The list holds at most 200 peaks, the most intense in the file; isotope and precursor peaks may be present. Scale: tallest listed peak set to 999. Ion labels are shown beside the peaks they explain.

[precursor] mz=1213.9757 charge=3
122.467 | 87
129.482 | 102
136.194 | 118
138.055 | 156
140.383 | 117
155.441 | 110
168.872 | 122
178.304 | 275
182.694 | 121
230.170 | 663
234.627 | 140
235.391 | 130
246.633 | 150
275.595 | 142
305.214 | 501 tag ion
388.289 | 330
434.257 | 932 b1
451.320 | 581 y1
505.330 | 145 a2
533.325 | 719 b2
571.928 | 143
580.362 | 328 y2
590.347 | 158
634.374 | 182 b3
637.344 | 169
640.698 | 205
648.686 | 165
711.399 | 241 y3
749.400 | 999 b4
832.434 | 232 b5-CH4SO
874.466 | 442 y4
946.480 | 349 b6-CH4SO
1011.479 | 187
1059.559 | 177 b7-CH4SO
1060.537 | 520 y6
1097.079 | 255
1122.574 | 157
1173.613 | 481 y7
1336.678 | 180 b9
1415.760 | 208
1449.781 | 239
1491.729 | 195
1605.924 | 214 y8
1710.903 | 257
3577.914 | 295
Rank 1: [+304.2071]-EVTDM[+15.9949]NLNVINEGGIDK[+304.2071]LGEYMEK[+304.2071], 0.99
Modified residues: a TMTpro tag on the N-terminus, oxidation on M5, a TMTpro tag on K17 and a TMTpro tag on K24 | Monoisotopic mass: 3638.8993 Da | Mass error: +1.6 ppm | Explained intensity: 57% | Cleavages seen: 12 of 23 | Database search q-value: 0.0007 | From protein: Protein Niban 2 (Niban2, Q8R1F1) | Taxon: Mus musculus

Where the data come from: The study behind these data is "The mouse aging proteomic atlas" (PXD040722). The sample comes from Mus musculus. Sample conditions: strain: C57BL/6J; genotype: wild type; mixed in run: ages 6, 15, 24 and 30 months. The sample was digested using trypsin. MS used: Orbitrap Fusion Lumos.